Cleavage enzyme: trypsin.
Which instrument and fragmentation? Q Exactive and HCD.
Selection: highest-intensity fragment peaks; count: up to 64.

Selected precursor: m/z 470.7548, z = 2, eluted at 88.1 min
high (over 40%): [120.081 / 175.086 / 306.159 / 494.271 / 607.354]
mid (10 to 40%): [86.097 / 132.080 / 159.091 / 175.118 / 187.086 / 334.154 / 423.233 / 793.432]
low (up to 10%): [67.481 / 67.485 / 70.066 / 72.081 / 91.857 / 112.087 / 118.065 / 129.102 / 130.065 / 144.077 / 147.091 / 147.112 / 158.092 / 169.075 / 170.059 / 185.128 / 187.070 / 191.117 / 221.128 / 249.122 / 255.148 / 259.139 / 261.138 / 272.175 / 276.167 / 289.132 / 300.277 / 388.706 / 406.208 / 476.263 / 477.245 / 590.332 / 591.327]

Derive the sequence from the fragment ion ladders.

Given a precursor m/z of 470.7548 and a charge of 2+, the neutral mass equals 939.495 Da.

y ions read from the C-terminal end; the starting point is water plus a proton (19.018):
y1 175.118: +156.100 = R
y2 276.167: +101.049 = T
y3 423.233: +147.066 = F
y4 494.271: +71.038 = A
y5 607.354: +113.083 = L/I
y6 793.432: +186.078 = W
From: last y ion; to: whole peptide (MH+); difference: 147.07 = F

We match the spectrum to FWLAFTR, calculated mass 939.497 Da. The masses do not tell L from I, so that choice is not read from the ladders.

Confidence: 99%
Matched peaks: 86.097 (imm. L/I) | 112.087 (imm. R-NH3) | 120.081 (imm. F) | 158.092 (y1-NH3) | 159.091 (imm. W) | 175.118 (y1) | 185.128 (internal LA) | 221.128 (internal FT-CO) | 249.122 (internal FT) | 259.139 (y2-NH3) | 276.167 (y2) | 306.159 (a2) | 334.154 (b2) | 388.706 (y6-NH3++) | 406.208 (y3-NH3) | 423.233 (y3) | 476.263 (y4-H2O) | 477.245 (y4-NH3) | 494.271 (y4) | 590.332 (y5-NH3) | 607.354 (y5) | 793.432 (y6)